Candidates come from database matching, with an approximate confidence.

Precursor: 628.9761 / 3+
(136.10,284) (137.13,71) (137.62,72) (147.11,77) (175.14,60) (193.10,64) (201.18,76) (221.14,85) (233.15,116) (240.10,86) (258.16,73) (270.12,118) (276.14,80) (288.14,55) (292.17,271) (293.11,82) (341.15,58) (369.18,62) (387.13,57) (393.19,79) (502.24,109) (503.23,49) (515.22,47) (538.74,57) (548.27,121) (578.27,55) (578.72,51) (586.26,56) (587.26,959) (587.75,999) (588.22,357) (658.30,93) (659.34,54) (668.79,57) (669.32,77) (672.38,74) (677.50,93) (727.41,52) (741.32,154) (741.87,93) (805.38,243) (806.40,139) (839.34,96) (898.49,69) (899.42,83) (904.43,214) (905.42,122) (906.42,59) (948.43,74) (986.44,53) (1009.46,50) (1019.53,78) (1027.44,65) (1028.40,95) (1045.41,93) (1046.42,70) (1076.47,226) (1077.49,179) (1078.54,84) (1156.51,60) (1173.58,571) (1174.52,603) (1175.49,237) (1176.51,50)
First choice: SGFLSGYPGDVFRPEEK
Confidence in the match: 99%
Not ruled out: nothing close
Modifications: none
Elemental formula: C86H125N21O27
Theoretical neutral mass: 1883.9054 Da
Precursor error: +0.6 ppm
Cleavages seen: 12 of 16
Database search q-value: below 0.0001
Organism: Trichodesmium erythraeum
Precursor neutral mass: 1883.906 Da
Fragment ions:
147.11 → y1 +K
276.14 → y2 +E
502.24 → y4 +PE
658.30 → y5 +R
805.38 → y6 +F
904.43 → y7 +V
1019.53 → y8 +D
1076.47 → y9 +G
538.74 → y9^2+
1173.58 → y10 +P
587.75 → y10^2+
669.32 → y11^2+ +Y
899.42 → y16^2+
292.17 → b3 +SGF
258.16 → y2-H2O
1156.51 → y10-NH3
578.27 → y10-H2O^2+
741.32 → y13^2+ or b14^2+
136.10 → imm. Y
503.23 → y4 isotope
806.40 → y6 isotope
905.42 → y7 isotope
1077.49 → y9 isotope

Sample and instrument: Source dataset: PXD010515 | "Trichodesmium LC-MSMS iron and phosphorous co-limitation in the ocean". The biological material was derived from Trichodesmium erythraeum IMS101. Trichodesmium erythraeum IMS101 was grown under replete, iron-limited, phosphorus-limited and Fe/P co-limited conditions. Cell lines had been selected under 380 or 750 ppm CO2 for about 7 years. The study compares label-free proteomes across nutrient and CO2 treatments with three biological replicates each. Sample conditions: strain: IMS101. The protease here was trypsin. Spectra were acquired on Orbitrap Fusion. Low-resolution MS/MS; allow 0.5 m/z on fragment masses.